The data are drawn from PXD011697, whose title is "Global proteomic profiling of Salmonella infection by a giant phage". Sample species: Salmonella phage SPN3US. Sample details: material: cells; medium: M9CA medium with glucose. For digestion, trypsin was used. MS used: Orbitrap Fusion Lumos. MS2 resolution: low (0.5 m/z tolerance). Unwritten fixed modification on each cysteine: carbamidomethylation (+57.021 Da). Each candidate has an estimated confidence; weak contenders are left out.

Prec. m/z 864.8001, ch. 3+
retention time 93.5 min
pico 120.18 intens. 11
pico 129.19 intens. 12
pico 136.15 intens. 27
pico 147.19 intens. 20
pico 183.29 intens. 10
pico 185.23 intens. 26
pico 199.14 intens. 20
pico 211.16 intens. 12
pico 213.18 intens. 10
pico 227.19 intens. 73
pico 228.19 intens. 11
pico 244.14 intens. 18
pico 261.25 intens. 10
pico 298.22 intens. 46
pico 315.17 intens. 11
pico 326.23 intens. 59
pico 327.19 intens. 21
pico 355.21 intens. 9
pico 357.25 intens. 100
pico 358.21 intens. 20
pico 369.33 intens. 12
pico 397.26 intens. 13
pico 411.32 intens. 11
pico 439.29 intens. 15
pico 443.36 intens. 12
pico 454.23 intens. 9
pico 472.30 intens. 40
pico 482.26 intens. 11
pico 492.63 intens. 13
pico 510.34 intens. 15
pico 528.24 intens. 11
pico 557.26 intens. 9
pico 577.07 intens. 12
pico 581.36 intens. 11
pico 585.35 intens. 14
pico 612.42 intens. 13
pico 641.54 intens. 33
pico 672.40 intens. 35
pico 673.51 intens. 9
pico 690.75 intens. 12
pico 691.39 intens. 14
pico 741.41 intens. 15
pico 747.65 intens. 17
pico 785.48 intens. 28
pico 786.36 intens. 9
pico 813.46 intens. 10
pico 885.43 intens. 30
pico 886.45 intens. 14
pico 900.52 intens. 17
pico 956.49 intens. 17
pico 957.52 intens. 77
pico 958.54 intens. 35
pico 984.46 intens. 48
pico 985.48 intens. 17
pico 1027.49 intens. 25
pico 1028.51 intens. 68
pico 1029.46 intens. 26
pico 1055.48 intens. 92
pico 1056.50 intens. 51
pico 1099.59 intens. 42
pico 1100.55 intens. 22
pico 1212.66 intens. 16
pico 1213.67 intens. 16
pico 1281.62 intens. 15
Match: ERNVLESGVAPEVLAAGDISIDPLK
Match confidence: almost certain, 99%
Formula: C113H190N30O39
Precursor error: -0.8 ppm
Backbone bonds with an ion: 18 of 24
Protein match: Uncharacterized protein (SPN3US_0127, G5DEM0)
Protein positions: 8-32
Organism: Salmonella phage
Fragment matches: 129.19: y1-H2O, 147.19: y1, 357.25: y3, 358.21: y3 isotope, 443.36: b8^2, 454.23: y4-H2O, 472.30: y4, 482.26: b4-NH3, 528.24: b10^2, 577.07: b11^2, 585.35: y5, 612.42: b5, 641.54: b12^2, 672.40: y6, 673.51: y6 isotope, 690.75: b13^2, 741.41: b6, 747.65: b14^2, 785.48: y7, 786.36: y7 isotope, 885.43: b8, 886.45: b8 isotope, 900.52: y8, 956.49: a9, 957.52: y9, 958.54: y9 isotope, 984.46: b9, 985.48: b9 isotope, 1028.51: y10, 1029.46: y10 isotope, 1055.48: b10, 1056.50: b10 isotope, 1099.59: y11, 1100.55: y11 isotope, 1212.66: y12, 1213.67: y12 isotope, 1281.62: b12